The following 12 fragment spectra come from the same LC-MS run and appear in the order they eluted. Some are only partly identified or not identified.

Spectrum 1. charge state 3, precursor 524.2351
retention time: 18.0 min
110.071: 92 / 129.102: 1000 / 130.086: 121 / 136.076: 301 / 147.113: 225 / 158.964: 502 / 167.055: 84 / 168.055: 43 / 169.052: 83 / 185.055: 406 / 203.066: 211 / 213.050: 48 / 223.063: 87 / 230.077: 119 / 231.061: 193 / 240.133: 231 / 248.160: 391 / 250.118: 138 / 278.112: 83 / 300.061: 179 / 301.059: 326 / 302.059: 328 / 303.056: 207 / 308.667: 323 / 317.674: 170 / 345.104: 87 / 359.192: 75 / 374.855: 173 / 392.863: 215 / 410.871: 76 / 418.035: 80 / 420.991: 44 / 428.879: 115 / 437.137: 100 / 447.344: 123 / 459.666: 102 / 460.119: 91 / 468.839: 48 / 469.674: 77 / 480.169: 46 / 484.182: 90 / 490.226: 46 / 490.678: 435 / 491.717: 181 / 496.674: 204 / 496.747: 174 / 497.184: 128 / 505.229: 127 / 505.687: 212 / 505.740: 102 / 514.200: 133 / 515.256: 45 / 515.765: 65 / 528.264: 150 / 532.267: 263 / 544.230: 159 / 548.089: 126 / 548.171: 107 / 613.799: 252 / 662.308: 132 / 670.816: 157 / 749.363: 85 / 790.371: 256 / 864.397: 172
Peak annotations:
* 129.102 = y1-H2O
* 248.160 = y2
* 308.667 = y5-H2O++
* 136.076 = Imm-Y
* 532.267 = y9++
* 613.799 = y10++
* 147.113 = y1
* 203.066 = a2
* 231.061 = b2
* 496.747 = y8++
* 864.397 = y7
* 317.674 = y5++
* 670.816 = y11++
* 662.308 = y11-NH3++
* 130.086 = y1-NH3
* 345.104 = b3
* 749.363 = y6
* 359.192 = y3-H2O
* 213.050 = b2-H2O
Call: DN(deam)NYAKDDEKETK [leaning]; or DNN(deam)YAKDDEKETK [doubtful]
Same sequence; the site is what is uncertain.

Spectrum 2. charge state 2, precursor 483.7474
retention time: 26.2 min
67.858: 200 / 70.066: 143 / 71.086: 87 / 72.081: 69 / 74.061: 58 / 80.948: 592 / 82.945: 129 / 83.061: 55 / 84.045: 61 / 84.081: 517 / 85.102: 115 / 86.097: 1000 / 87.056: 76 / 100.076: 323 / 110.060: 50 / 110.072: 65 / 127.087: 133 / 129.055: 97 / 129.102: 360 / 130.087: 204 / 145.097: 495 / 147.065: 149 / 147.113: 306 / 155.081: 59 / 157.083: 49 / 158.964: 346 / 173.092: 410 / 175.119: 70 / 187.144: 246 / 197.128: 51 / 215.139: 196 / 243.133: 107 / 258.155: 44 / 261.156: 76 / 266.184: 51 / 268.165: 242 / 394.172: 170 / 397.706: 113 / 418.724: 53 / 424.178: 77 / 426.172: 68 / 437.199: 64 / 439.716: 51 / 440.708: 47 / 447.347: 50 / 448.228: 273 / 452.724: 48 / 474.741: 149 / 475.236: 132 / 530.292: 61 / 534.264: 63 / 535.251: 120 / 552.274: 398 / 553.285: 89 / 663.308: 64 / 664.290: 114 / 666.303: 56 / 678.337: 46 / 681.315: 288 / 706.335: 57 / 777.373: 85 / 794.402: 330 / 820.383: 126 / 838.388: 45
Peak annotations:
* 86.097 = Imm-L/I
* 84.081 = Imm-K-NH3
* 145.097 = a2
* 173.092 = b2
* 129.102 = y1-H2O
* 794.402 = y7
* 147.113 = y1
* 681.315 = y6
* 448.228 = y8++
* 187.144 = TI-CO internal
* 268.165 = b3-H2O
* 130.087 = y1-NH3
* 215.139 = TI internal
* 474.741 = prec-H2O++
* 70.066 = Imm-P
* 475.236 = prec-NH3++
* 820.383 = b8
* 664.290 = y6-NH3
* 397.706 = y7++
* 777.373 = y7-NH3
* 87.056 = Imm-N
* 261.156 = y2
* 437.199 = b4
* 663.308 = y6-H2O
* 530.292 = y5
* 155.081 = b2-H2O
* 74.061 = Imm-T
* 706.335 = b7
* 439.716 = y8-NH3++
* 197.128 = TI-H2O internal
Call: ATIEPTANK + a sodium ion in place of a proton (+21.982 Da) (site open) [fairly confident]

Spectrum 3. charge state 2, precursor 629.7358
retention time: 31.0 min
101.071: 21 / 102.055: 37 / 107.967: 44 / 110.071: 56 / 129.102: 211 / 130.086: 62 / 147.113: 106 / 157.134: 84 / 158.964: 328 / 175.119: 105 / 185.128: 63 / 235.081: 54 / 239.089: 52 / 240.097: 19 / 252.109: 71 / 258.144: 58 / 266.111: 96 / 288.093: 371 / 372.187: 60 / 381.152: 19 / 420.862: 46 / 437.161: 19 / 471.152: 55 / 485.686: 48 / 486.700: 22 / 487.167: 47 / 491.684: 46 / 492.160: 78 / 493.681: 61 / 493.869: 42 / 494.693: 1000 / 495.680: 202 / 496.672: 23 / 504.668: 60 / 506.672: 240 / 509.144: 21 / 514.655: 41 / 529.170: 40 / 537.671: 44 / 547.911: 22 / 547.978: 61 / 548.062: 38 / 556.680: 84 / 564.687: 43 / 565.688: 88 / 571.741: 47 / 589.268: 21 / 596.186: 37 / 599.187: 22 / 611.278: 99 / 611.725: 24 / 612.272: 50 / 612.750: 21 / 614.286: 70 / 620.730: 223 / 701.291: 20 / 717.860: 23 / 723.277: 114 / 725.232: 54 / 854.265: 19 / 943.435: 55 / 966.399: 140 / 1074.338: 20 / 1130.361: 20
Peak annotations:
* 620.730 = prec-H2O++
* 129.102 = y1-H2O
* 147.113 = y1
* 157.134 = a2
* 185.128 = b2
* 130.086 = y1-NH3
* 258.144 = y2-H2O
* 471.152 = y7-H2O++
* 725.232 = b6
* 537.671 = y8++
* 564.687 = y9-NH3++
* 596.186 = b5
* 102.055 = Imm-E
* 1074.338 = y8
* 854.265 = b7
Call: LADEEEEEEK with a calcium ion in place of two protons (+37.947 Da); the site is not settled [tentative]

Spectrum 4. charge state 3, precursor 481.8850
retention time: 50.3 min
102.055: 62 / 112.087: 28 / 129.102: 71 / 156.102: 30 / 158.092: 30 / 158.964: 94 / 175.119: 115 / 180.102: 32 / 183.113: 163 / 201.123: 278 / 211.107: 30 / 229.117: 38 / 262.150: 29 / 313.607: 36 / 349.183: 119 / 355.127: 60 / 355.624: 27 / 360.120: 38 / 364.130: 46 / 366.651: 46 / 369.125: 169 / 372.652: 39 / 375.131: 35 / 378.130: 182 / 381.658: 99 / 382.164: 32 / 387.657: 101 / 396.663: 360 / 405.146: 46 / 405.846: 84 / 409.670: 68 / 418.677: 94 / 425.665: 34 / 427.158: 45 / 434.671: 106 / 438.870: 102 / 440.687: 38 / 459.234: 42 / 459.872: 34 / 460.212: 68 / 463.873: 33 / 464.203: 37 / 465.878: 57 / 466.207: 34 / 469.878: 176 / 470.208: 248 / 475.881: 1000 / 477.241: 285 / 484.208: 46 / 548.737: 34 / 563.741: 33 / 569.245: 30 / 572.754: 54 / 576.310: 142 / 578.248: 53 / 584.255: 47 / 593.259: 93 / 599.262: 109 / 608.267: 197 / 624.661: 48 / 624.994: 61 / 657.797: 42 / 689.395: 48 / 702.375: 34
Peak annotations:
* 475.881 = prec-H2O+++
* 477.241 = y4
* 201.123 = a2
* 608.267 = y11++
* 576.310 = y5
* 349.183 = y3
* 175.119 = y1
* 599.262 = y11-H2O++
* 438.870 = y12+++
* 405.846 = y11+++
* 460.212 = y4-NH3
* 102.055 = a1
* 572.754 = y10++
* 689.395 = y6
* 484.208 = b5-NH3
* 459.234 = y4-H2O
* 657.797 = y12++
* 229.117 = b2
* 563.741 = y10-H2O++
* 158.092 = y1-NH3
* 211.107 = b2-H2O
* 262.150 = y2
* 112.087 = Imm-R-NH3
Call: EVASNSELVQSSR, carrying a calcium ion in place of two protons (+37.947 Da) at an undetermined site [fairly confident]

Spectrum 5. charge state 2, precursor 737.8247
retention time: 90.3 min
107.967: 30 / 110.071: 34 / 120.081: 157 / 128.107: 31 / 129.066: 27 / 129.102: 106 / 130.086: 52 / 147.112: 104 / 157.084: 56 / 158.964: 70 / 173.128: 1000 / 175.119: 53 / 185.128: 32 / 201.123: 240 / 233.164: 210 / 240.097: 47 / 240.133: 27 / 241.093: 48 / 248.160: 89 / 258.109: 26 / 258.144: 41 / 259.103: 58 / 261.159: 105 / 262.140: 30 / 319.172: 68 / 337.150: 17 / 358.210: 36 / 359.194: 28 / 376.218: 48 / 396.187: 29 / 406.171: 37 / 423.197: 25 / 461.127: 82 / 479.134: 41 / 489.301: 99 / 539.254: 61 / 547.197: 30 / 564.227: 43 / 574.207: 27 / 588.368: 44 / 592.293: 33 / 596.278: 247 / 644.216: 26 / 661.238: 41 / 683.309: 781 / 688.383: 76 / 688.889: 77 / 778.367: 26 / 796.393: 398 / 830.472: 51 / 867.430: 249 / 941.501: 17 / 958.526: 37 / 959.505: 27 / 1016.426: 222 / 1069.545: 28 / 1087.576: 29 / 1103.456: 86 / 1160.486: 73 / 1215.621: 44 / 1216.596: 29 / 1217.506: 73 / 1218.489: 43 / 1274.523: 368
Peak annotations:
* 173.128 = a2
* 683.309 = y7
* 796.393 = y8
* 1274.523 = y14
* 867.430 = y9
* 596.278 = y6
* 201.123 = b2
* 1016.426 = y10
* 1103.456 = y11
* 1160.486 = y12
* 1217.506 = y13
* 319.172 = y3
* 539.254 = y5
* 259.103 = GGGS internal
* 175.119 = y1
* 661.238 = b8-H2O
* 258.144 = b3
* 185.128 = AI internal
* 240.133 = b3-H2O
Call: SIGGGSC[+45.9877]AISGGYGSR [fairly confident]

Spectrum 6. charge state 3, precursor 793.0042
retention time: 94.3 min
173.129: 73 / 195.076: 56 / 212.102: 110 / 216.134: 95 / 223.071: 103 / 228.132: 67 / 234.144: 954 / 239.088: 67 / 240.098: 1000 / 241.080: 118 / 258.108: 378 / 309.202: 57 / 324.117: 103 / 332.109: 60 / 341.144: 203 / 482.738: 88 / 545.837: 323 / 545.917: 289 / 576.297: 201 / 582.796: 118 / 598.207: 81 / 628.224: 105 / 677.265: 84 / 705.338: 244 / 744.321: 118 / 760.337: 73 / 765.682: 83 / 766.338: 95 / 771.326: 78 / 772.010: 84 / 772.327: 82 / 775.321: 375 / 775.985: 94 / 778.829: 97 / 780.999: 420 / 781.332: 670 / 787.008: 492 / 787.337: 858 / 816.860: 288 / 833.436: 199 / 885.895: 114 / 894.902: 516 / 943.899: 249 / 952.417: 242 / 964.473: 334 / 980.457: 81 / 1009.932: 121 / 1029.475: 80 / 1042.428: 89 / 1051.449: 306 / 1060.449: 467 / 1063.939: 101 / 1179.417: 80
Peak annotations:
* 240.098 = b2-H2O
* 234.144 = y2
* 787.337 = prec-NH3+++
* 894.902 = y16++
* 787.008 = prec-H2O+++
* 1060.449 = b10
* 258.108 = b2
* 964.473 = y8
* 1051.449 = y19-H2O++
* 816.860 = y14++
* 943.899 = y17-NH3++
* 705.338 = y6
* 952.417 = y17++
* 341.144 = b3-H2O
* 576.297 = y5
* 833.436 = y7
* 1009.932 = y18++
* 241.080 = b2-NH3
* 582.796 = y10++
* 885.895 = y16-H2O++
* 628.224 = b6-H2O
* 216.134 = y2-H2O
* 1042.428 = b10-H2O
* 482.738 = y8++
* 332.109 = TDD internal
Call: EQTDDGVSVEDTVMKENVESK with a calcium ion in place of two protons (+37.947 Da) (unlocalised) [fairly confident]

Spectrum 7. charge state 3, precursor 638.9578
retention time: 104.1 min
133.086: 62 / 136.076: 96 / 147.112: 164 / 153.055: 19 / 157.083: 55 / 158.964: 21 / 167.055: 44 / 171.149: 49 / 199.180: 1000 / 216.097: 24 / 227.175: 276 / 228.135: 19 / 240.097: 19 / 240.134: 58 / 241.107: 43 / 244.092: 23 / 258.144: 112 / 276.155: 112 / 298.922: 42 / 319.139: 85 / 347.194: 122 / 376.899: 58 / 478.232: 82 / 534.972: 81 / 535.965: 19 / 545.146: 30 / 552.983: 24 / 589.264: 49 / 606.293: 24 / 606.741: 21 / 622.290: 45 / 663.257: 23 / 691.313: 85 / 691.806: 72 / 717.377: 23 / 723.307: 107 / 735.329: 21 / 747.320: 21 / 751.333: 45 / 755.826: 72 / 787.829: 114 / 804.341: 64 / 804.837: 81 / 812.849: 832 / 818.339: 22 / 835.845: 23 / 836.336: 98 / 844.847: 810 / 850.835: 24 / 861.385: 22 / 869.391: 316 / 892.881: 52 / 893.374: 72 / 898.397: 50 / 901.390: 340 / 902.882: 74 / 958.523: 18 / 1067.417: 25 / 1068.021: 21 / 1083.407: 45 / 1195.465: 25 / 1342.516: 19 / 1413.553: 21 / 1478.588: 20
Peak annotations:
* 199.180 = a2
* 812.849 = y13-CH4SO++
* 844.847 = y13++
* 901.390 = y14++
* 869.391 = y14-CH4SO++
* 227.175 = b2
* 147.112 = y1
* 347.194 = y3
* 787.829 = y12++
* 258.144 = y2-H2O
* 276.155 = y2
* 723.307 = y11++
* 836.336 = y13-NH3++
* 136.076 = Imm-Y
* 478.232 = y4
* 755.826 = y12-CH4SO++
* 892.881 = y14-NH3++
* 898.397 = y7
* 589.264 = y5-NH3
* 216.097 = NE-CO internal
* 606.293 = y5
* 244.092 = NE internal
* 835.845 = y13-H2O++
* 735.329 = y6
* 228.135 = LN internal
Call: ILNEM(ox)RDQ(deam)YEQMAEK [fairly confident]
Modifications: oxidation on M5 and deamidation on Q8; Bond coverage: 11 of 14

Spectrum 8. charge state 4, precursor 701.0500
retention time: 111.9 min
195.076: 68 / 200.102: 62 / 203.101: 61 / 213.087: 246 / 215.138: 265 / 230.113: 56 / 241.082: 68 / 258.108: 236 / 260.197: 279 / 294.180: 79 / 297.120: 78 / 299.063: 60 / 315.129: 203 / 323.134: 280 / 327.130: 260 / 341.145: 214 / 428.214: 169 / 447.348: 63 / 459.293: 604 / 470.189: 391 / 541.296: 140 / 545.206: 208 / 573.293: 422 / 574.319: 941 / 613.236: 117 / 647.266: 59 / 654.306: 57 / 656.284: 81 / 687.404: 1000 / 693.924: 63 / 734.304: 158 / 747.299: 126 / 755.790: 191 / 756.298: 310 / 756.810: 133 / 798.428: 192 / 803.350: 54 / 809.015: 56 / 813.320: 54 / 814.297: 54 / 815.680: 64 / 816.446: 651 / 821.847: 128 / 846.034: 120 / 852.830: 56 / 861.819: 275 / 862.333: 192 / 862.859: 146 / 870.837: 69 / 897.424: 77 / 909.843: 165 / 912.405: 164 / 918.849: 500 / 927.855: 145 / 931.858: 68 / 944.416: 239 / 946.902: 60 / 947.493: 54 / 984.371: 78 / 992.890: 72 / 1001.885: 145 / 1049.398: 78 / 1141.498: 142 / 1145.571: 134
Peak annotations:
* 687.404 = y6
* 574.319 = y5
* 816.446 = y7
* 459.293 = y4
* 918.849 = b16-H2O++
* 470.189 = b4-H2O
* 260.197 = y2
* 213.087 = b2-H2O
* 258.108 = QE internal
* 341.145 = b3-H2O
* 315.129 = DAQ internal
* 798.428 = y7-H2O
* 428.214 = IDAQ internal
* 734.304 = y19+++
* 927.855 = b16++
* 1141.498 = b10-H2O
* 821.847 = y14++
* 656.284 = y11++
* 984.371 = b17-H2O++
* 897.424 = b8-H2O
* 870.837 = b15++
* 200.102 = AQ internal
* 203.101 = a2
* 654.306 = b6-H2O
* 230.113 = TQ internal
* 947.493 = y8
Call: ETQELAKDEDMAEPDNMEIDAQIK and a calcium ion in place of two protons (+37.947 Da), position not fixed by the fragments [tentative]

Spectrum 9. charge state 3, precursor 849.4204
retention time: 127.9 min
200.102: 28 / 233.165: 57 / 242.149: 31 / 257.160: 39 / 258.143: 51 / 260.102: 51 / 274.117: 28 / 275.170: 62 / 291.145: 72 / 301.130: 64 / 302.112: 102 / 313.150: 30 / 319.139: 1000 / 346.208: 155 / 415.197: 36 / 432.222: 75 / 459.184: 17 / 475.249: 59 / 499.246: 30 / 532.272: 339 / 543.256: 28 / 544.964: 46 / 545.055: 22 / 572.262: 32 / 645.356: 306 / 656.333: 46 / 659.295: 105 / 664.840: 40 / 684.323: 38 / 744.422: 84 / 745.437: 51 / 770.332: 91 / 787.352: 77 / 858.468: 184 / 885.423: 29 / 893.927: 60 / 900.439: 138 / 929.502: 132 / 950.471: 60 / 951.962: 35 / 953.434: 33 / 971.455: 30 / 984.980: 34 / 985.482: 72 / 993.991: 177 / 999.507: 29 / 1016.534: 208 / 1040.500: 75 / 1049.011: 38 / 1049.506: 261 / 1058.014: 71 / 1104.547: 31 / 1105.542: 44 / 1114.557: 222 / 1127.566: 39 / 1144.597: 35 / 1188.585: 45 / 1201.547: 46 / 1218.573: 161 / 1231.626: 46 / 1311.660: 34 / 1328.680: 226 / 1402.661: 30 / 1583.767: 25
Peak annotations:
* 319.139 = b3
* 532.272 = y5
* 645.356 = y6
* 1049.506 = y19-NH3++
* 1328.680 = y13
* 1114.557 = y20++
* 1016.534 = y10
* 858.468 = y8
* 993.991 = y18++
* 1218.573 = b10
* 346.208 = y3
* 929.502 = y9
* 302.112 = b3-NH3
* 744.422 = y7
* 432.222 = b4
* 291.145 = a3
* 985.482 = y18-NH3++
* 1058.014 = y19++
* 301.130 = b3-H2O
* 275.170 = y2
* 893.927 = y16++
* 950.471 = y17++
* 475.249 = y4
* 258.143 = y2-NH3
* 1201.547 = b10-NH3
* 1231.626 = y12
* 656.333 = y13-NH3++
* 1105.542 = y20-H2O++
* 664.840 = y13++
* 257.160 = y2-H2O
* 1127.566 = y11-NH3
* 1049.011 = y19-H2O++
* 415.197 = b4-NH3
* 1144.597 = y11
* 984.980 = y18-H2O++
* 1311.660 = y13-NH3
* 242.149 = IQ internal
* 1402.661 = b12
* 313.150 = PSQ internal
* 999.507 = y10-NH3
* 885.423 = y16-NH3++
* 200.102 = AQ internal
* 543.256 = b5-NH3
Call: NGFIQSLK(succ)DDPSQSANVLGEAQK [doubtful]

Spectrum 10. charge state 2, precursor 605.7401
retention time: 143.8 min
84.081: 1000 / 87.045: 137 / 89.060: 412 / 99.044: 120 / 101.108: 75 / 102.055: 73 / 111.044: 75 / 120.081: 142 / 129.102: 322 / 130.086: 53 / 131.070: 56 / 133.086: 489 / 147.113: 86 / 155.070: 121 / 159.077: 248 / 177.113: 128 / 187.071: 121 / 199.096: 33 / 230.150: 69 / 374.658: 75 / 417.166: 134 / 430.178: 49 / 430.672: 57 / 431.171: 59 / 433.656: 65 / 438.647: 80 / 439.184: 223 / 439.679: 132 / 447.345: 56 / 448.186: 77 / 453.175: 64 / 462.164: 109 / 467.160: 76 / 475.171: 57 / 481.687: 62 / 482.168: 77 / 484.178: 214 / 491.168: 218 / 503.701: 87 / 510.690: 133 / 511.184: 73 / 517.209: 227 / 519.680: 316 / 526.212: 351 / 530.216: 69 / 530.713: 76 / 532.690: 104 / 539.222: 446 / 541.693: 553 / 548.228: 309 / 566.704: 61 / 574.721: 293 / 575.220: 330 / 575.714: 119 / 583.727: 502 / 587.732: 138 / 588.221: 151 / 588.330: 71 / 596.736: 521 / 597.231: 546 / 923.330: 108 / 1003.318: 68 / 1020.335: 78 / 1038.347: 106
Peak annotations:
* 84.081 = Imm-K-NH3
* 597.231 = prec-NH3++
* 596.736 = prec-H2O++
* 539.222 = y8-H2O++
* 129.102 = y1-H2O
* 548.228 = y8++
* 159.077 = a2
* 439.184 = y6-H2O++
* 120.081 = Imm-F
* 439.679 = y6-NH3++
* 187.071 = b2
* 503.701 = y7-H2O++
* 147.113 = y1
* 448.186 = y6++
* 101.108 = Imm-K
* 102.055 = Imm-E
* 230.150 = y2-H2O
* 130.086 = y1-NH3
Call: DAEEWFFTK with a calcium ion in place of two protons (+37.947 Da) (unlocalised) [fairly confident]

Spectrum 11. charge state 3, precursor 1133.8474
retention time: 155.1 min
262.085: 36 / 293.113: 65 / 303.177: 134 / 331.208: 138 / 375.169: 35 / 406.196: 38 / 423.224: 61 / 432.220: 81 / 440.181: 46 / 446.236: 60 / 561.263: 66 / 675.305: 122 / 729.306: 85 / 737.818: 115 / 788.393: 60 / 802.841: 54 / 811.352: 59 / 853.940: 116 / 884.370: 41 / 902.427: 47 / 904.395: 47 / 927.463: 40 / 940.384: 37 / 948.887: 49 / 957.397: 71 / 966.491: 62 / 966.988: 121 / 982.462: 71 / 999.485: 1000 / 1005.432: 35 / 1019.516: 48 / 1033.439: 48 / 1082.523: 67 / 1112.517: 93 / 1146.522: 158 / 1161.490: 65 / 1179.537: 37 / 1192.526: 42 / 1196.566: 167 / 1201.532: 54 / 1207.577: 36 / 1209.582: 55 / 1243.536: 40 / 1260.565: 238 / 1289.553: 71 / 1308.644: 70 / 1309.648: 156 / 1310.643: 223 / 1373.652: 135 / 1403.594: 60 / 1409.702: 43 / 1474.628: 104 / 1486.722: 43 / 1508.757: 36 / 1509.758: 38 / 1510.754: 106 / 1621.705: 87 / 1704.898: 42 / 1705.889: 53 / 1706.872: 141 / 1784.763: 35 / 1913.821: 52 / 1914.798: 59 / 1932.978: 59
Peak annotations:
* 999.485 = y8
* 1260.565 = y10
* 1310.643 = y11-CH4SO 13C
* 1196.566 = y10-CH4SO
* 1146.522 = y9
* 1309.648 = y11-CH4SO
* 1373.652 = y11
* 303.177 = y2
* 675.305 = y5
* 737.818 = b12++
* 1474.628 = b12
* 1112.517 = prec-CH4SO+++
* 1621.705 = b13
* 729.306 = b12-NH3++
* 432.220 = y3
* 957.397 = b15++
* 1289.553 = b10
* 982.462 = y8-NH3
* 1082.523 = y9-CH4SO
* 561.263 = y4
* 293.113 = YE internal
* 1161.490 = b9
* 1403.594 = b11
* 788.393 = y6
* 811.352 = b13++
* 802.841 = b13-NH3++
* 1913.821 = b15
* 948.887 = b15-NH3++
* 1033.439 = b8
* 904.395 = b7
* 902.427 = y7
* 440.181 = FYE internal
* 1486.722 = y12
* 1192.526 = b19-NH3++
* 884.370 = b14-NH3++
* 1243.536 = y10-NH3
* 406.196 = YEI internal
* 262.085 = NM(ox) internal
* 1784.763 = b14
* 375.169 = LNM(ox) internal
* 1005.432 = b16-NH3++
Call: ADNNFNK(succ)EQQNAFYEILNM(ox)PNLNEEQR [leaning]

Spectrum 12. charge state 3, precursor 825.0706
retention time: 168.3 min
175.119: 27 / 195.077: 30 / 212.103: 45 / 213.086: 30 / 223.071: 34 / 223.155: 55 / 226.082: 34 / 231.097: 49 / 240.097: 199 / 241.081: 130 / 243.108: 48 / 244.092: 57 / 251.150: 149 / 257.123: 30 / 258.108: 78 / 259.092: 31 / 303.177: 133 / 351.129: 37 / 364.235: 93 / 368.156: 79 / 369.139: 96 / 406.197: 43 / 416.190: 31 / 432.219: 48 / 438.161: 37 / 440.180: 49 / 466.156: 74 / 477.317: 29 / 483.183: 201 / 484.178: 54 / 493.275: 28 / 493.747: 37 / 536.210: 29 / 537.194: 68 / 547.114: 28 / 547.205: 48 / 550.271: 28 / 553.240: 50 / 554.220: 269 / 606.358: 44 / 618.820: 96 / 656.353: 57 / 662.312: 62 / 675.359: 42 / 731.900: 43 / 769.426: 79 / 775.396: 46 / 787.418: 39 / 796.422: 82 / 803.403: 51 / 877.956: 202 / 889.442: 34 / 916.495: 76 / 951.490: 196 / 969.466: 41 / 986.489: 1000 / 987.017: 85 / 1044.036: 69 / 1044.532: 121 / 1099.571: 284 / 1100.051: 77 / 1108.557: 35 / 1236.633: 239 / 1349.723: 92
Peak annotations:
* 986.489 = y8
* 1099.571 = y9
* 554.220 = b5-H2O
* 1236.633 = y10
* 877.956 = y14++
* 483.183 = b4-H2O
* 240.097 = b2-H2O
* 951.490 = y15++
* 251.150 = LH internal
* 303.177 = y2
* 241.081 = b2-NH3
* 1044.532 = y17++
* 618.820 = y10++
* 369.139 = b3-NH3
* 364.235 = ILH internal
* 1349.723 = y11
* 987.017 = y16++
* 796.422 = y13++
* 368.156 = b3-H2O
* 258.108 = b2
* 1100.051 = y18-NH3++
* 662.312 = y5
* 244.092 = QN(deam) internal
* 223.155 = LH-CO internal
* 231.097 = TE internal
* 440.180 = FYE internal
* 432.219 = y3
* 775.396 = y6
* 212.103 = PN internal
* 406.197 = YEI internal
* 731.900 = y12++
* 675.359 = y11++
* 969.466 = y8-NH3
* 787.418 = y13-H2O++
* 493.747 = y8++
* 1108.557 = y18++
* 889.442 = y7
* 259.092 = EE internal
* 257.123 = QQ internal
* 213.086 = TE-H2O internal
* 477.317 = ILHL internal
* 493.275 = EILH internal
* 175.119 = y1
Call: EQQN(deam)AFYEILHLPNLTEEQR [leaning]; or EQQ(deam)NAFYEILHLPNLTEEQR [doubtful]
Same sequence; the site is what is uncertain.

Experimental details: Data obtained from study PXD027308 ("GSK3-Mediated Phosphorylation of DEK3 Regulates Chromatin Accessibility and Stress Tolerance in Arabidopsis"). Derived from Arabidopsis thaliana. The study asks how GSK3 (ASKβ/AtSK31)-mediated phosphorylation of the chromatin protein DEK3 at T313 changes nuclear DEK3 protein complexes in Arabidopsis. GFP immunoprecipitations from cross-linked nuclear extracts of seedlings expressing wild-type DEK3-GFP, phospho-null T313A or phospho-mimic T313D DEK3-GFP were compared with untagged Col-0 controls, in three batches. Sample conditions: material: seedling nuclei; time: 10 days old; genotype: DEK3-GFP wild type; treatment: GFP immunoprecipitation; extract: anti-GFP pull-down of cross-linked nuclear extract. The proteins underwent trypsin digestion. Acquisition details: instrument Q Exactive, fragmentation HCD.